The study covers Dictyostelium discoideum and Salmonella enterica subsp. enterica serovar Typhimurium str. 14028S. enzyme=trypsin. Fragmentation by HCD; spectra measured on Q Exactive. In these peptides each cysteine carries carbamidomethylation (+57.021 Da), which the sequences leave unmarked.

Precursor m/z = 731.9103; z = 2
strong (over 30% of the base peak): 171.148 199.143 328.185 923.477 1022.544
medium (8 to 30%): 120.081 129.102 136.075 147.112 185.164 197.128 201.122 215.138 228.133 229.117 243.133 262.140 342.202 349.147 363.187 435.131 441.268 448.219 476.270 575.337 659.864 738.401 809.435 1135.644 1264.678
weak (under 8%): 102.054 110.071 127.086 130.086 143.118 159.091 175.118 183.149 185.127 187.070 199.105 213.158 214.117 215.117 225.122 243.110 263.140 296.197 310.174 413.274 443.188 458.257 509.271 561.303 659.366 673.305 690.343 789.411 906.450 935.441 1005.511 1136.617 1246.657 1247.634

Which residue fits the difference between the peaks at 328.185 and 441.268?
They sit 113.083 apart, and that matches leucine or isoleucine (L/I) (residue mass 113.084).

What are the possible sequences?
{"VVEIVNAYVLTDK": "almost certain, 99%"}

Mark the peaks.
102.054 -> immonium E, 129.102 -> y1-H2O, 130.086 -> y1-NH3, 136.075 -> immonium Y, 147.112 -> y1, 171.148 -> a2, 185.164 -> IV-CO internal, 197.128 -> LT-H2O internal, 199.143 -> b2, 201.122 -> VE-CO internal, 213.158 -> IV internal, 214.117 -> VN internal, 215.138 -> LT internal, 225.122 -> EI-H2O internal, 229.117 -> VE internal, 243.133 -> EI internal, 262.140 -> y2, 263.140 -> YV internal, 310.174 -> b3-H2O, 328.185 -> b3, 342.202 -> VEI internal, 349.147 -> NAY internal, 363.187 -> y3, 413.274 -> a4, 441.268 -> b4, 448.219 -> VNAY internal, 458.257 -> y4-H2O, 476.270 -> y4, 575.337 -> y5, 738.401 -> y6, 809.435 -> y7, 906.450 -> y8-NH3, 923.477 -> y8, 1005.511 -> y9-NH3, 1022.544 -> y9, 1135.644 -> y10, 1246.657 -> y11-H2O, 1247.634 -> y11-NH3, 1264.678 -> y11

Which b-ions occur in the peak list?
b2, b3 and b4.

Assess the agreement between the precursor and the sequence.
m/z (calc) = 731.9112; error = -1.3 ppm.